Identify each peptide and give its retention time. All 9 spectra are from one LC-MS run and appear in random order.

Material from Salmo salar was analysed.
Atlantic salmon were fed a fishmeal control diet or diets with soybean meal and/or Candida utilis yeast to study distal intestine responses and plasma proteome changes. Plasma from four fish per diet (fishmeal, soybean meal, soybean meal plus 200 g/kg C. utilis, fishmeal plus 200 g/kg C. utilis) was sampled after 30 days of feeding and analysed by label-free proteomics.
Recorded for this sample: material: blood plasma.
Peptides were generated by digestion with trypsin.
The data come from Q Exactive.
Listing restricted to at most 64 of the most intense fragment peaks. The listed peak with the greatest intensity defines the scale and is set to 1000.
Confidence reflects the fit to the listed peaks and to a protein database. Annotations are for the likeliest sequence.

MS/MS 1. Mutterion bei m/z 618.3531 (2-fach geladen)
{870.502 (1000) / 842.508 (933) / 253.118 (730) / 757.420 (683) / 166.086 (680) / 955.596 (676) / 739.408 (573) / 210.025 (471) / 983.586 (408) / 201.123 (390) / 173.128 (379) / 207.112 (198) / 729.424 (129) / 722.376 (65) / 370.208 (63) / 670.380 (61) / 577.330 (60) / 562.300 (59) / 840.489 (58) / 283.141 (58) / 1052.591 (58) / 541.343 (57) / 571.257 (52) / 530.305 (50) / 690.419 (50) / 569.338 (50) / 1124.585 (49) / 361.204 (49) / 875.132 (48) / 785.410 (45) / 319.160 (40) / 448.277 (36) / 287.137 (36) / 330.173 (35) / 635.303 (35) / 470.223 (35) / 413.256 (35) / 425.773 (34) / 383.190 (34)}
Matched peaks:
y1 +F	166.086
y2 +S	253.118
b5	569.338
b6 +T	670.380
b7 +S	757.420
b8 +I	870.502
b9 +L	983.586
b7-H2O	739.408
b7-H2O++	370.208
a5	541.343
a7	729.424
a8	842.508
a9	955.596
internal SI-CO	173.128
internal SI	201.123
Peptide: IREGITSILSF
Reliability: secure, 99%
Alternatives: none
Retention time: 106.9 min

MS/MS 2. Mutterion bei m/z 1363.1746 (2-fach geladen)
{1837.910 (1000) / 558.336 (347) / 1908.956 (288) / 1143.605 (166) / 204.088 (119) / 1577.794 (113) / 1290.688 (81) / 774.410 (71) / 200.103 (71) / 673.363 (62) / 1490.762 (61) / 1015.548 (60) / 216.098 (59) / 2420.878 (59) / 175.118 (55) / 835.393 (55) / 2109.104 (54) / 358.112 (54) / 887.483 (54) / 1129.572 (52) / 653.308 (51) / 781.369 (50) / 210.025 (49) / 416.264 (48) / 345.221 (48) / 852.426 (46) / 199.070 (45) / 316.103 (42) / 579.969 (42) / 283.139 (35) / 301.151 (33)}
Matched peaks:
y1 +R	175.118
y3 +AV	345.221
y4 +A	416.264
y6 +AA	558.336
y7 +D	673.363
y8 +T	774.410
y9 +L	887.483
y10 +Q	1015.548
y12 +GA	1143.605
y13 +F	1290.688
y15 +EA	1490.762
y16 +S	1577.794
y18 +PY	1837.910
y19 +A	1908.956
b2 +AQ	200.103
b3 +T	301.151
b3-H2O	283.139
internal SQ	216.098
Peptide: AQTTSQSLAPYSEAFGAQLTDAAAAVR
Reliability: secure, 99%
Alternatives: none
Retention time: 112.7 min

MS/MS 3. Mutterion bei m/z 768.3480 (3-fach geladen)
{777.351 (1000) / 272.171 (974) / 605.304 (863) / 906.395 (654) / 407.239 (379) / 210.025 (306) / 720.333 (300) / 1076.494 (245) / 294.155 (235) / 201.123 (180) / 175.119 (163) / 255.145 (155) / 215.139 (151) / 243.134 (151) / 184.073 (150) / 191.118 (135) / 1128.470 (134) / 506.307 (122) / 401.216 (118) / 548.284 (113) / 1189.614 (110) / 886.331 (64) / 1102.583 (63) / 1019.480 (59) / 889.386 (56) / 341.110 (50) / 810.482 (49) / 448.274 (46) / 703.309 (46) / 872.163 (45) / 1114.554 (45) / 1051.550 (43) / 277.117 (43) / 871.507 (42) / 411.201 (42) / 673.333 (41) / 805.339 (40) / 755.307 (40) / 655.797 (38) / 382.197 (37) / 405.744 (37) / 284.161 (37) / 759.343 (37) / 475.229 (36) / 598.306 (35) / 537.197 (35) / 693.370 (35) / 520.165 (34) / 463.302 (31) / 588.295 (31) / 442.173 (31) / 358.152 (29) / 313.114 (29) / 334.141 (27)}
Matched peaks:
y1 +R	175.119
y2 +P	272.171
y3 +E	401.216
y4 +F	548.284
y5 +G	605.304
y6 +N(deam)	720.333
y7 +G	777.351
y8 +E	906.395
y9 +I	1019.480
y10 +G	1076.494
y11++ +V	588.295
b7	755.307
b8 +M	886.331
b10 +LE	1128.470
y2-NH3	255.145
y5-H2O++	294.155
y6-NH3	703.309
y7-H2O	759.343
a2	191.118
internal LE-CO	215.139
internal LE	243.134
internal FE	277.117
internal GFE	334.141
Peptide: AFGYNSDMLEVGIEGN(deam)GFEPR
Reliability: secure, 99%
Alternatives: none
Retention time: 116.4 min

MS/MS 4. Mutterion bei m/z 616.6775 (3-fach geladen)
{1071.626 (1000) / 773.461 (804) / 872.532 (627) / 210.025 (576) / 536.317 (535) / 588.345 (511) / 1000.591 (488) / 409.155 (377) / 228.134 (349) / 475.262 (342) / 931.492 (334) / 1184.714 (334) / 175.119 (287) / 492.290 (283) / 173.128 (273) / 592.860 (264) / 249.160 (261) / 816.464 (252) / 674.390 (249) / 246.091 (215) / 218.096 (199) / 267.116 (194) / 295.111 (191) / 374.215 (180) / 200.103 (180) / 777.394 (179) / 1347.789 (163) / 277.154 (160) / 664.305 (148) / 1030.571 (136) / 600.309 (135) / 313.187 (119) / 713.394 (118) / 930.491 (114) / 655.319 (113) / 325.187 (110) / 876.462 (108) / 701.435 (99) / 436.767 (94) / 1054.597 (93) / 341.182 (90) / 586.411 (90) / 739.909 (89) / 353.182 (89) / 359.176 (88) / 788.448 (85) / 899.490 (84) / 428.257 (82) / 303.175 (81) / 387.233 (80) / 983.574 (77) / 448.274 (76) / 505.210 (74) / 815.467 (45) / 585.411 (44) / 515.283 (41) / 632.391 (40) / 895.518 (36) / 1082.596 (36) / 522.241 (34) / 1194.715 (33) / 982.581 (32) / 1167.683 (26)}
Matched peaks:
y1 +R	175.119
y2 +Q	303.175
y3 +A	374.215
y4 +T	475.262
y5 +L	588.345
y6 +K(cam)	773.461
y6++	387.233
y7 +V	872.532
y7++	436.767
y8 +Q	1000.591
y9 +A	1071.626
y9++	536.317
y10 +I	1184.714
y10++	592.860
y11++ +Y	674.390
y12++ +M	739.909
b6	664.305
b7 +I	777.394
y7-NH3++	428.257
y8-H2O	982.581
y8-NH3++	492.290
y9-NH3	1054.597
y10-NH3	1167.683
b4-NH3	353.182
internal AQ	200.103
internal NM-CO	218.096
internal LN	228.134
internal NM	246.091
internal YI-CO	249.160
internal MY-CO	267.116
internal YI	277.154
internal MY	295.111
internal IAQ	313.187
internal LNM	359.176
internal NMY	409.155
internal LNMY	522.241
Peptide: AALNMYIAQVK(cam)LTAQR
Reliability: probable, 90%
Alternatives: none
Retention time: 82.5 min

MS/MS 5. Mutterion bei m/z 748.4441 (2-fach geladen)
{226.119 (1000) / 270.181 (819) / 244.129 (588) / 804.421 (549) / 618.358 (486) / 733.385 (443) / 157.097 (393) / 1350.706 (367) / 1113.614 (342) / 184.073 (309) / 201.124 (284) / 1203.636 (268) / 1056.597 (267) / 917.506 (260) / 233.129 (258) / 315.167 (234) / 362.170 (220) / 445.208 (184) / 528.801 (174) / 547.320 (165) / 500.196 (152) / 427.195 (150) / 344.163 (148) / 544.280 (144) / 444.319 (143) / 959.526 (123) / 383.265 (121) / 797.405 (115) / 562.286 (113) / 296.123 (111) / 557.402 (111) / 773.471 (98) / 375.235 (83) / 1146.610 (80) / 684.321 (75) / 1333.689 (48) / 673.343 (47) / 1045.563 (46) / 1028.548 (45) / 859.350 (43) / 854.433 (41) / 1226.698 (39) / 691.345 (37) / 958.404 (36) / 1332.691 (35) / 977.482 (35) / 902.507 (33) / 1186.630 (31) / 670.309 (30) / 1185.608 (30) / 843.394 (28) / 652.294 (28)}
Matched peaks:
y4	444.319
y5 +I	557.402
y7 +TD	773.471
y10 +PGE	1056.597
y10++	528.801
y11 +G	1113.614
y12 +L	1226.698
b1 +(carb)-L	157.097
b2 +I	270.181
b3 +L	383.265
internal PGETD	500.196
Peptide: (carb)-LILGPGETDIALLK
Reliability: probable, 90%
Alternatives: none
Retention time: 141.2 min

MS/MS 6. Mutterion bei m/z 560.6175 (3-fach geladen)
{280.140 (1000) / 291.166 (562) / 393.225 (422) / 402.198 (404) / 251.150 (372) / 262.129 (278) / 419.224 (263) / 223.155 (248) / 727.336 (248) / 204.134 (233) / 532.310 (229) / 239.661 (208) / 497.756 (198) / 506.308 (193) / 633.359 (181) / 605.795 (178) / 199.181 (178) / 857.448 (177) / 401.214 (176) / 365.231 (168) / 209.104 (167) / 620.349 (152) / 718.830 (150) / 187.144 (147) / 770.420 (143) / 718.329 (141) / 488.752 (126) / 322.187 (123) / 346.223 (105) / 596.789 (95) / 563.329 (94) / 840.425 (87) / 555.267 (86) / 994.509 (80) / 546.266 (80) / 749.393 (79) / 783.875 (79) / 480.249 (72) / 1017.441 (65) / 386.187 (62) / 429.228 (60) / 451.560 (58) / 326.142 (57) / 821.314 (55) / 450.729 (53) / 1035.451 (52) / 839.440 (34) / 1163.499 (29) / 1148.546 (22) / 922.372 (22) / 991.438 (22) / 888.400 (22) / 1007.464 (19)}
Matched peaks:
y2 +GK	204.134
y3 +S	291.166
y4 +Q	419.224
y5 +L	532.310
y6 +T	633.359
y7 +H	770.420
y8 +S	857.448
y8++	429.228
y9 +H	994.509
y9++	497.756
y10++ +D	555.267
y11++ +T	605.795
y14++ +GGE	727.336
y15++ +L	783.875
b11	1148.546
y4-H2O	401.214
y4-NH3	402.198
y8-H2O	839.440
y8-NH3	840.425
y9-H2O++	488.752
y10-H2O++	546.266
y11-H2O++	596.789
y14-H2O++	718.329
y14-NH3++	718.830
a2	199.181
Peptide: LLGGETDHSHTLQSGK
Reliability: secure, 99%
Alternatives: none
Retention time: 23.2 min

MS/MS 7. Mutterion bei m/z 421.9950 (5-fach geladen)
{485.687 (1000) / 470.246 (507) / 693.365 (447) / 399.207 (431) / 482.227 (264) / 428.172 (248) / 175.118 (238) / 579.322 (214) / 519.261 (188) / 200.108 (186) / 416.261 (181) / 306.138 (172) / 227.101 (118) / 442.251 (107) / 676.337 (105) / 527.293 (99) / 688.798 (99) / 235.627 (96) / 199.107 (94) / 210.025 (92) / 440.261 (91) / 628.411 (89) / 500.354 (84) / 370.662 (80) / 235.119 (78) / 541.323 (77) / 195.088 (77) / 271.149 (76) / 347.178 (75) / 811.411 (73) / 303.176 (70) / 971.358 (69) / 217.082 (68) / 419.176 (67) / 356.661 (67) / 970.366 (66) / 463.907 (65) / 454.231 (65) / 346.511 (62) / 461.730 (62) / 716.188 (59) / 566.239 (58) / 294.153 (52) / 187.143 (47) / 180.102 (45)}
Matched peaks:
y4	440.261
y5 +S	527.293
y7 +FH	811.411
y7+++	271.149
y9++ +PE	519.261
y9+++	346.511
b4	482.227
b5++ +E	306.138
b6++ +E	370.662
b7++ +D	428.172
b8 +D	970.366
b8++	485.687
y8-H2O++	461.730
b7-H2O++	419.176
a4	454.231
internal HGV	294.153
Peptide: MRGHEEDDVPEFHSHGVK
Reliability: secure, 99%
Alternatives: none
Retention time: 25.1 min

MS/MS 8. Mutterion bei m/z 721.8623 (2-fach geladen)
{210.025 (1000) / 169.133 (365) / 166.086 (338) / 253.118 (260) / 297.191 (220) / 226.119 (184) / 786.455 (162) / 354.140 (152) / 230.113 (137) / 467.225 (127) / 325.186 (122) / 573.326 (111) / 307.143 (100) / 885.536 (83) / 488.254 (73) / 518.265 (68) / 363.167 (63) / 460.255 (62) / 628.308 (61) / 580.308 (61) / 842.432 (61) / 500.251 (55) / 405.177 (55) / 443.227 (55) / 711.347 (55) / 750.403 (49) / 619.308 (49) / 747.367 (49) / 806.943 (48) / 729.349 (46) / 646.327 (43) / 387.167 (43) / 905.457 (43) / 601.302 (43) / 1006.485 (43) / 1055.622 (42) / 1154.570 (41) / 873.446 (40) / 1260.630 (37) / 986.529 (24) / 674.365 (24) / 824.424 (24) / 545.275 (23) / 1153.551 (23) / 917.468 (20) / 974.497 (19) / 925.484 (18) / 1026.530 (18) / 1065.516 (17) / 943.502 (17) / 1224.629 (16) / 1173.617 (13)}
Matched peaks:
y1 +F	166.086
y2 +S	253.118
b3 +AGP	226.119
b4 +V	325.186
b5 +Y	488.254
b6 +G	545.275
b8 +TT	747.367
y3-H2O	363.167
b7-H2O	628.308
b8-H2O	729.349
a4	297.191
a5	460.255
internal PVYGTT	619.308
Peptide: AGPVYGTTITTQSF
Reliability: secure, 99%
Alternatives: none
Retention time: 92.5 min

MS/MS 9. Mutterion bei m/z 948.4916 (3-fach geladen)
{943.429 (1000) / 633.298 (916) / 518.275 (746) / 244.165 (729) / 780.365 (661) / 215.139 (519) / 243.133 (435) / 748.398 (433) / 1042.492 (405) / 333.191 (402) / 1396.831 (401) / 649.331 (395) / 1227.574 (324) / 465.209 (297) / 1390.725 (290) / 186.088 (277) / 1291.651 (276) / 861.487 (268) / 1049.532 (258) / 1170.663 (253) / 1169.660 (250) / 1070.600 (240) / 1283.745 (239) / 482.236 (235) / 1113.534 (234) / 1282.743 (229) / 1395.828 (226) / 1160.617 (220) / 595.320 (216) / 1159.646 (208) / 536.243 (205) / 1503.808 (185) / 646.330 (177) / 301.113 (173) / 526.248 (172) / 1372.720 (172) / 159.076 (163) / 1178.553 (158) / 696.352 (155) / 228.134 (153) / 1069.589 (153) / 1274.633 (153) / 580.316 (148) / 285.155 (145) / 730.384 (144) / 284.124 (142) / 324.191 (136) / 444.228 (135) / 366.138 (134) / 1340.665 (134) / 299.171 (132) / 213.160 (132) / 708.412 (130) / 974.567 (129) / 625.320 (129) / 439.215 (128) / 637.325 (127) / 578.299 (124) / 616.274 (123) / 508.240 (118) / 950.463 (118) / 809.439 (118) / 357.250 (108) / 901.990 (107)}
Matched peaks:
y2 +WK	333.191
y4 +GQ	518.275
y5 +N(deam)	633.298
y6 +F	780.365
y7 +Y	943.429
y8 +V	1042.492
y9 +A	1113.534
y10 +N	1227.574
y11 +L	1340.665
b2 +EL	243.133
b10	1049.532
b11 +E	1178.553
b12 +L	1291.651
b12++	646.330
b13 +V	1390.725
b14 +L	1503.808
y3-NH3	444.228
y5-NH3	616.274
b3-H2O	324.191
b4-H2O	439.215
b5-H2O	526.248
b6-H2O	625.320
b12-H2O++	637.325
b13-H2O	1372.720
a2	215.139
internal NA	186.088
internal LV	213.160
internal LN	228.134
internal NAV	285.155
internal LNA	299.171
internal N(deam)GQ	301.113
internal PAHTE	536.243
internal PAHTEL	649.331
Peptide: ELVDSVPAHTELVLLNAVYFN(deam)GQWK
Reliability: secure, 98%
Alternatives: none
Retention time: 131.4 min